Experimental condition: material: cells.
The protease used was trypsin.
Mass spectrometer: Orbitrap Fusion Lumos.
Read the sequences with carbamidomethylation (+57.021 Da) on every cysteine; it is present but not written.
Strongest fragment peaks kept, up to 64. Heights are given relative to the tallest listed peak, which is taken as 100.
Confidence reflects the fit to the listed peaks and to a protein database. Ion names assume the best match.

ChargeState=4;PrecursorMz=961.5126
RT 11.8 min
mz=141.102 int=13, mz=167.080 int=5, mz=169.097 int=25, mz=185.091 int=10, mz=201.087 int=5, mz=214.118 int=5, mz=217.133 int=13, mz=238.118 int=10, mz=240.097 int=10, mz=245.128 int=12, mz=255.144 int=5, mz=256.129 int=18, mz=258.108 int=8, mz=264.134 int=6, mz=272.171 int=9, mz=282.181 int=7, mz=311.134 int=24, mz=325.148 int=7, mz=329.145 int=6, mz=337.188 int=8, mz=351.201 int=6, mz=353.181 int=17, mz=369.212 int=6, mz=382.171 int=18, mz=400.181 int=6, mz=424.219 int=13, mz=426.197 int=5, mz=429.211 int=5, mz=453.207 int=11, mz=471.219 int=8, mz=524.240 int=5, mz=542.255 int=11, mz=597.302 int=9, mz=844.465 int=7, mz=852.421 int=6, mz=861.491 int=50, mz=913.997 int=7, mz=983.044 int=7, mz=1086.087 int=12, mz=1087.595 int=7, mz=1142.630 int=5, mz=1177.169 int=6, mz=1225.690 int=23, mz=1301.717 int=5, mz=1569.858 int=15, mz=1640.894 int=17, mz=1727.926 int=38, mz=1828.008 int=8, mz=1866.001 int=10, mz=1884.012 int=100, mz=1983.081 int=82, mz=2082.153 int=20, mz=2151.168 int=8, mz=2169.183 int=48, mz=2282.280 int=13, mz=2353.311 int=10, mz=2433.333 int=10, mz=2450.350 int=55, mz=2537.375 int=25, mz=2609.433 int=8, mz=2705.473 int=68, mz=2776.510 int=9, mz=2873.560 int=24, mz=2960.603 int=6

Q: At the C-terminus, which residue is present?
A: R, arginine.

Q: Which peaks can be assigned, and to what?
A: y2 272.171, y8 861.491, y15 1569.858, y16 1640.894, y17 1727.926, y18^2 913.997, y19 1884.012, y20 1983.081, y21 2082.153, y22 2169.183, y23 2282.280, y24 2353.311, y25 2450.350, y25^2 1225.690, y26 2537.375, y28 2705.473, y29 2776.510, y30 2873.560, y31 2960.603, b2 258.108, b3 329.145, b4 400.181, b5 471.219, b6 542.255, y2-NH3 255.144, y8-NH3 844.465, y10-NH3 1087.595, y12-NH3 1301.717, y19-H2O 1866.001, y20-H2O^2 983.044, y22-H2O 2151.168, y25-NH3 2433.333, b2-H2O 240.097, b3-H2O 311.134, b4-H2O 382.171, b5-H2O 453.207, b6-H2O 524.240, AP-CO internal 141.102, PS-H2O internal 167.080, AP internal 169.097, PS internal 185.091, AAA internal 214.118, PF-CO internal 217.133, SPA-H2O internal 238.118, PF internal 245.128, SPA internal 256.129, PAI internal 282.181, PAPA internal 337.188, PSPA internal 353.181, SPAI internal 369.212, PAPAS internal 424.219, PFPS internal 429.211, PFPSPA internal 597.302

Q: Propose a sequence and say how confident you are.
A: EQAAAAPFPSPAPASPAISVVGVSAGGHTLSRPPPAQVPR
How sure: almost certain, 99%

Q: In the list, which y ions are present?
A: y2, y8, y15, y16, y17, y18, y19, y20, y21, y22, y23, y24, y25, y26, y28, y29, y30 and y31.

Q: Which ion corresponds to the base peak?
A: The peak at m/z 1884.012 belongs to y19, i.e. the last 19 residues (GVSAGGHTLSRPPPAQVPR), charge 1+.